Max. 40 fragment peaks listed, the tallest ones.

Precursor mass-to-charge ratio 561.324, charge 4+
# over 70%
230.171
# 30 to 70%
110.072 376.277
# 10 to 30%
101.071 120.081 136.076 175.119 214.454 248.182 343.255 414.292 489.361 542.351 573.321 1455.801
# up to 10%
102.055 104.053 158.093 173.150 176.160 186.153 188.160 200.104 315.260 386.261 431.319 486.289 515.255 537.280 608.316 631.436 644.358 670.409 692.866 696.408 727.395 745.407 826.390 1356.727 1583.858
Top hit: (tmt)-LAQQMENRPSVQAALK(tmt) 99%
Modified residues: a TMT 6/10/11-plex tag on the N-terminus and a TMT 6/10/11-plex tag on K16
Chemical formula: C91[13C]8H170N26[15N]2O28S
Matched intensity: 50%
Organism: Homo sapiens
Precursor neutral mass: 2241.267 Da
Fragment matches: y1 at 376.28; y2 at 489.36; y4 at 631.44; b1 at 343.26; b2 at 414.29; b3 at 542.35; b4 at 670.41; b10^2 at 692.87; a1 at 315.26; Q immonium at 101.07; E immonium at 102.06; M immonium at 104.05; intact tag at 230.17

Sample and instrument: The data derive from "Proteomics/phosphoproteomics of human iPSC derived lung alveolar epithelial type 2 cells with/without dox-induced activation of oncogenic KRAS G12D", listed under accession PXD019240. Sample from Homo sapiens. Proteolytic enzyme: trypsin. Acquisition was done on Q Exactive HF-X. These are deconvoluted peaks, so an ion of higher charge, the precursor included, can appear at its 1+ m/z.